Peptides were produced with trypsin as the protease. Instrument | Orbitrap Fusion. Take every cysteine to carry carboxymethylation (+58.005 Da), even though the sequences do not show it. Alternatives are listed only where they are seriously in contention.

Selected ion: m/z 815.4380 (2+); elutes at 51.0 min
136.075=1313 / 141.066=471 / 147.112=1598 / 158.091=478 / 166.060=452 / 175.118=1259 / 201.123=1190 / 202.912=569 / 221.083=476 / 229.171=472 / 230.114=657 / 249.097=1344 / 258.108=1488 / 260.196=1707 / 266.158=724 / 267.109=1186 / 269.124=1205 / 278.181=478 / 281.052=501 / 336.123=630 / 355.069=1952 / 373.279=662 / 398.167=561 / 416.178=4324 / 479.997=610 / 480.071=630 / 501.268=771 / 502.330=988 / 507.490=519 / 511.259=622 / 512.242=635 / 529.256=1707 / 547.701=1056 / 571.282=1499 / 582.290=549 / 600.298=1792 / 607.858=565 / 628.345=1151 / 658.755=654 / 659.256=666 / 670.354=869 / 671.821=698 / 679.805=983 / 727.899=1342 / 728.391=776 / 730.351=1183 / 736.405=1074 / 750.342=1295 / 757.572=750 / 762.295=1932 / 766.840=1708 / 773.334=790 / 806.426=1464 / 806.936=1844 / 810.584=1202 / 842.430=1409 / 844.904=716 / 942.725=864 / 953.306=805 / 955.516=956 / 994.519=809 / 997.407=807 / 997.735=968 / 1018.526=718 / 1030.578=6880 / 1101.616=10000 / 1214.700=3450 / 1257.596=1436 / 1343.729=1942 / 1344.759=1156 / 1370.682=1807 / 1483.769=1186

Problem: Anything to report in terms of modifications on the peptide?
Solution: Negative.

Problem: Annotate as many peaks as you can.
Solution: y_1+ at 147.112, y_2+ at 260.196, y_3+ at 373.279, y_4+ at 502.330, y_9+ at 1030.578, y_10+ at 1101.616, y_11+ at 1214.700, y_11++ at 607.858, y_12+ at 1343.729, y_13++ at 736.405, b_4+ at 416.178, b_5+ at 529.256, b_6+ at 600.298, b_12+ at 1257.596, b_13+ at 1370.682, b_14+ at 1483.769, y_13-NH3++ at 727.899, b_2-H2O+ at 141.066, b_3-H2O+ at 269.124, b_4-H2O+ at 398.167, b_5-H2O+ at 511.259, b_5-NH3+ at 512.242, b_6-H2O+ at 582.290, a_5+ at 501.268, parent-H2O++ at 806.426, parent-NH3++ at 806.936, internal TQ at 230.114, internal QE at 258.108

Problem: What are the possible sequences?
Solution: GTQEIAGDDKIELIK
Match confidence: almost certain, 99%

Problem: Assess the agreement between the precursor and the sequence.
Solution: Error in ppm: -0.4 (calculated m/z 815.4383).

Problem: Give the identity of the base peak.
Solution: The ion observed at m/z 1101.616 is y_10+. It represents the last 10 residues (AGDDKIELIK), charge 1+.

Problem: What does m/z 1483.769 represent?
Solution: The ion b_14+ gives the peak at m/z 1483.769; it corresponds to the first 14 residues (GTQEIAGDDKIELI), charge 1+.

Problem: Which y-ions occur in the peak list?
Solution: y1, y2, y3, y4, y9, y10, y11, y12 and y13.